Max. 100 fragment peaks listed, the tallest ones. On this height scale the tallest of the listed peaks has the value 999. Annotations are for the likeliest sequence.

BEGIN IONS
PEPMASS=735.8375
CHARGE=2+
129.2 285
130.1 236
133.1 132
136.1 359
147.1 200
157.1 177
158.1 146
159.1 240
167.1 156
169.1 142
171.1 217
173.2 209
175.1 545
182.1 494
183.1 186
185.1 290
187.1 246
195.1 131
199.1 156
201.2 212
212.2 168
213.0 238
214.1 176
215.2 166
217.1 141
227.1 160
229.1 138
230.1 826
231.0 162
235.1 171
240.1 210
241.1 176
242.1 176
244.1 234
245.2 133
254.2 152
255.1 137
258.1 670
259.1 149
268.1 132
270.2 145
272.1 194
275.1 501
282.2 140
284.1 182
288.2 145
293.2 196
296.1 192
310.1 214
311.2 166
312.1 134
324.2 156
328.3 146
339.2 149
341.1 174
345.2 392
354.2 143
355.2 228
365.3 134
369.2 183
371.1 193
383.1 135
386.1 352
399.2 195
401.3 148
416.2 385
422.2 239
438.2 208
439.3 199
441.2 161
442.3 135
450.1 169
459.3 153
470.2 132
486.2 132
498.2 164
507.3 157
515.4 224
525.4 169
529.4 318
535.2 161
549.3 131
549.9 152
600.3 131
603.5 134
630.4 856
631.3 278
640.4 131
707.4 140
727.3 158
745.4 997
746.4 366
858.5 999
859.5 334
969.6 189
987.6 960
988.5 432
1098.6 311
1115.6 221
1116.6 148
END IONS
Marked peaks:
175.1 → y1 +R
288.2 → y2 +L
345.2 → y3 +G
416.2 → y4 +A
529.4 → y5 +L
630.4 → y6 +T
745.4 → y7 +D
858.5 → y8 +L
987.6 → y9 +E
1115.6 → y10 +Q
707.4 → y12^2+ +S[Phospho]M
157.1 → y1-H2O
270.2 → y2-H2O
969.6 → y9-H2O
258.1 → b3-H3PO4
386.1 → b4-H3PO4
631.3 → y6 isotope
746.4 → y7 isotope
859.5 → y8 isotope
988.5 → y9 isotope
1116.6 → y10 isotope
Putative peptide: GS[Phospho]MQELDTLAGLR (0.99)
Elemental formula: C57H100N17O24PS | Calculated monoisotopic mass: 1469.6585 Da | Precursor error: +1.3 ppm | Explained intensity: 37% | Backbone bonds with an ion: 11 of 12 | Protein: A-type voltage-gated potassium channel KCND1 (Kcnd1, Q03719) | Protein positions: 554-566 | Taxon: Mus musculus | Observed mass: 1469.660 Da | Residues the ladder does not order: S2-M3

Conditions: Species of origin: Mus musculus. The spectra were recorded on Orbitrap Fusion Lumos. Fragment tolerance: 0.5 m/z.